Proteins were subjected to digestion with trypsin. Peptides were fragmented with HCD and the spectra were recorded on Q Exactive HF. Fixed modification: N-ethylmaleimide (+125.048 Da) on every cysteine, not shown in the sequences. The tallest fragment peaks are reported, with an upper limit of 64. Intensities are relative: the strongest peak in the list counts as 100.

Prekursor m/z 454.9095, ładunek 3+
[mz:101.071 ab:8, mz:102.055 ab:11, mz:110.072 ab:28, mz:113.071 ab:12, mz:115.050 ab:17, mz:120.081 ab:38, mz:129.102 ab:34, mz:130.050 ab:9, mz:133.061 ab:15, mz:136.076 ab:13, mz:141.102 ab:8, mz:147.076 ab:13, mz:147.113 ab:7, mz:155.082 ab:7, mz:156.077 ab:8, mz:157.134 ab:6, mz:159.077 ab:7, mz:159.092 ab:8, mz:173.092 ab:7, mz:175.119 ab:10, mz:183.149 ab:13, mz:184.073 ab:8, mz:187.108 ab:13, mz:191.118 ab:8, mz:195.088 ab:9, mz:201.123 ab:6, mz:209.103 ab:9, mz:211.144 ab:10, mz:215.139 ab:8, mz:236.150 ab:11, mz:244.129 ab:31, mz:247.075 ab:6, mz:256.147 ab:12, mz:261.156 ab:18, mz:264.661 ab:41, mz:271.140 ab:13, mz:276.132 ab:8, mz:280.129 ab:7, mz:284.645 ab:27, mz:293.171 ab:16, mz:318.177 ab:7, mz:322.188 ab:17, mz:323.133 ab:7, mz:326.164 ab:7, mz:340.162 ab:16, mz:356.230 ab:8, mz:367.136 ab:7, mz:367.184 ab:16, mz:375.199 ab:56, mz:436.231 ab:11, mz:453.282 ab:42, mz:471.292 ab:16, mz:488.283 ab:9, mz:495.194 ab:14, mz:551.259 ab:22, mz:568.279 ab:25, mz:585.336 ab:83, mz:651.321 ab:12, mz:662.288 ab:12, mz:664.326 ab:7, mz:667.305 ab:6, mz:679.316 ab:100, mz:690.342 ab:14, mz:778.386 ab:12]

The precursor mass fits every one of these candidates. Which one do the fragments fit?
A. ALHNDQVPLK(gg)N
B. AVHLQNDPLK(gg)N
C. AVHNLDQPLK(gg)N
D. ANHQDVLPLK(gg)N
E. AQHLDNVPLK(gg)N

Candidate A.

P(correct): 99%
Peak annotations: 133.061 y(1) +N, 375.199 y(2) +K(gg), 488.283 y(3) +L, 585.336 y(4) +P, 293.171 y(4)++, 322.188 b(3) +ALH, 436.231 b(4) +N, 551.259 b(5) +D, 276.132 b(5)++, 679.316 b(6) +Q, 340.162 b(6)++, 778.386 b(7) +V, 115.050 y(1)-H2O, 662.288 b(6)-NH3, 157.134 a(2), 651.321 a(6), 367.136 internal-HND, 453.282 internal-PLK(gg), 495.194 internal-HNDQ, 101.071 immonium Q, 110.072 immonium H